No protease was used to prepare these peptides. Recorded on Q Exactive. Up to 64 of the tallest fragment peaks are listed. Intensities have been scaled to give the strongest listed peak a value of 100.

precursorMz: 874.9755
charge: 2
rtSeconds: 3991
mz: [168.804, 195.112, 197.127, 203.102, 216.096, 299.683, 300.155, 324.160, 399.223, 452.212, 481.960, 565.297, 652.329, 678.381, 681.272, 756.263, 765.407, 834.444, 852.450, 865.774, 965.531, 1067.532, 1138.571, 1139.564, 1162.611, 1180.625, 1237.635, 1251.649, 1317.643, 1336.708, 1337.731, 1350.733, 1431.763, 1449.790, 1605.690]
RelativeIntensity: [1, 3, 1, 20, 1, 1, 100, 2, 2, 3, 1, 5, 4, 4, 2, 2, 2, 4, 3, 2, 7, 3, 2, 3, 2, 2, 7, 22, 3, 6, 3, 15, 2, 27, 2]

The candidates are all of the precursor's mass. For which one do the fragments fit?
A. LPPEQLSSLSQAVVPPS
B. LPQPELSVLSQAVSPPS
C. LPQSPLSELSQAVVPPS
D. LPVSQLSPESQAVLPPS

A, which is LPPEQLSSLSQAVVPPS.

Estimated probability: 0.99
Fragment assignments:
ion	m/z
int. PP	195.112
int. VP	197.127
y2	203.102
int. SQ	216.096
y3	300.155
y4	399.223
int. PPEQ	452.212
b5	565.297
int. PPEQLS	652.329
b6	678.381
b7	765.407
b8-H2O	834.444
b8	852.450
b9	965.531
b11-H2O	1162.611
b11	1180.625
b12	1251.649
b13	1350.733
b14-H2O	1431.763
b14	1449.790